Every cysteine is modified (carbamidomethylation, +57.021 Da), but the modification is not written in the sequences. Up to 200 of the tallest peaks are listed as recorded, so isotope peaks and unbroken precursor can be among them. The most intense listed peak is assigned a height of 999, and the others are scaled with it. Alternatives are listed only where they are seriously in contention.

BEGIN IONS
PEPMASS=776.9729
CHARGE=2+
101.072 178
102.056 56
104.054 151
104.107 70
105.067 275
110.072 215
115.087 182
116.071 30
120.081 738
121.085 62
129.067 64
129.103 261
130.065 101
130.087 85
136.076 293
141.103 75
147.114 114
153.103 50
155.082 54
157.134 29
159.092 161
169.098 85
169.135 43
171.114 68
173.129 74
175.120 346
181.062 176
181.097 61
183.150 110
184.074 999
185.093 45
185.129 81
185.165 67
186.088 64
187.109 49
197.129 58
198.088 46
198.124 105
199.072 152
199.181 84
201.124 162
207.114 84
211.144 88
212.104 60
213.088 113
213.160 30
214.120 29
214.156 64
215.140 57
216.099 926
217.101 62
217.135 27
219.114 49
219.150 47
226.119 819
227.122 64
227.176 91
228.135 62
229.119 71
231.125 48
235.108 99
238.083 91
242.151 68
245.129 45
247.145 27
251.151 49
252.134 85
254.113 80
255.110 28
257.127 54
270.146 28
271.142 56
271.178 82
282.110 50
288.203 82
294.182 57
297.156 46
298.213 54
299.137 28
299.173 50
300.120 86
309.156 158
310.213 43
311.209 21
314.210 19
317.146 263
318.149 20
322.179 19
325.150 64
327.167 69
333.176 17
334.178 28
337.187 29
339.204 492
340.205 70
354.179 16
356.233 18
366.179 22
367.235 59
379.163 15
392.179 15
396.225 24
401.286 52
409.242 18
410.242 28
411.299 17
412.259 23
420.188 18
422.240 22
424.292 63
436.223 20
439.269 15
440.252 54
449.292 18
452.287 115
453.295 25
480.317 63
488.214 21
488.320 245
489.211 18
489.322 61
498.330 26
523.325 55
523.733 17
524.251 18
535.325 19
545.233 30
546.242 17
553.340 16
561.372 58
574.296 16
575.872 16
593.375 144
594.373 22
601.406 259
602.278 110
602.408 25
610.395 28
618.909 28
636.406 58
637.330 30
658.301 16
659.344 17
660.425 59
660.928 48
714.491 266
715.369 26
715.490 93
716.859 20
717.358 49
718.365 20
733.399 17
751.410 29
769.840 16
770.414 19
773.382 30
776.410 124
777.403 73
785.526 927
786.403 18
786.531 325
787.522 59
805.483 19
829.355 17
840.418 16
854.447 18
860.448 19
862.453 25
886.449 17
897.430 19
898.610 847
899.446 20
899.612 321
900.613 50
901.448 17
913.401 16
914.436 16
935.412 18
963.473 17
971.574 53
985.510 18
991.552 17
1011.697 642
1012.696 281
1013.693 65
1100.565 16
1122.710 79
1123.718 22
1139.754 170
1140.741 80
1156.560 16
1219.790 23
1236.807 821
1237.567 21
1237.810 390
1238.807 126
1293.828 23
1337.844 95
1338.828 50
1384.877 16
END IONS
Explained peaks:
y7 785.526
b2 216.099
y8 898.610
y11 1236.807
int(PQ) 226.119
y9 1011.697
int(PQL) 339.204
y11 isotope 1237.810
y1 175.120
y7 isotope 786.531
y8 isotope 899.612
y9 isotope 1012.696
y6 714.491
b3 317.146
y5 601.406
y4 488.320
immonium Q 101.072
y10 1139.754
int(LS) 201.124
int(QTP-H2O) 309.156
b2-NH3 199.072
y11 2nd isotope 1238.807
int(PQLI) 452.287
int(PQ-CO) 198.124
y12 1337.844
y6 isotope 715.490
int(LI) 227.176
b3-NH3 300.120
int(LI-CO) 199.181
y2 288.203
y2-NH3 271.178
int(IA) 185.129
int(LS-CO) 173.129
int(PQL) isotope 340.205
int(QTP) 327.167
int(QL) 242.151
y9 2nd isotope 1013.693
int(QL-CO) 214.156
int(PQ) isotope 227.122
b2 isotope 217.101
y4 isotope 489.322
y12-H2O^2+ 660.425
int(PQLIAL) 636.406
y10-H2O^2+ 561.372
int(PQLIA) 523.325
int(LIA) 298.213
int(TPQL) 440.252
y3 401.286
y8 2nd isotope 900.613
y12-H2O^2+ isotope 660.928
b2-H2O 198.088
b6-H2O 637.330
int(IA-CO) 157.134
b7-NH3 751.410
y11^2+ 618.909
b3-H2O 299.137
y11-NH3^2+ 610.395
y5 isotope 602.408
y11-NH3 1219.790
b3 isotope 318.149
int(LLS) 314.210
b5-H2O 524.251
int(LIAL) 411.299
Possible sequences: {"SQTPQLIALLSIIR": "99%"}
Modified residues: none; Formula: C70H125N19O20; Calculated monoisotopic mass: 1551.9348 Da; Precursor mass error: -2.3 ppm; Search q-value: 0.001; Protein: uracil phosphoribosyltransferase (NCU01446, V5ILW3); Neutral mass: 1551.931 Da; Cleavage: one end was not made by the enzyme; Order not shown by the fragments: S1-Q2

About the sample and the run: Sample: Neurospora crassa. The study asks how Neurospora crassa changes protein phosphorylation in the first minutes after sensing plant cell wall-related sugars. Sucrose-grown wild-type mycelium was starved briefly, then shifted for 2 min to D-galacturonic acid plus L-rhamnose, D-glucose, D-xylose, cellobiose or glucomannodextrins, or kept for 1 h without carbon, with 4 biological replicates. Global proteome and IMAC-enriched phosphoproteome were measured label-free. The sample: strain: FGSC 2489; genotype: wild type; medium: Vogel's salts, pre-grown on 2% sucrose; treatment: D-xylose; dose: 2 mM; time: 2 minute. The peptides result from digestion with trypsin. Measured on Q Exactive.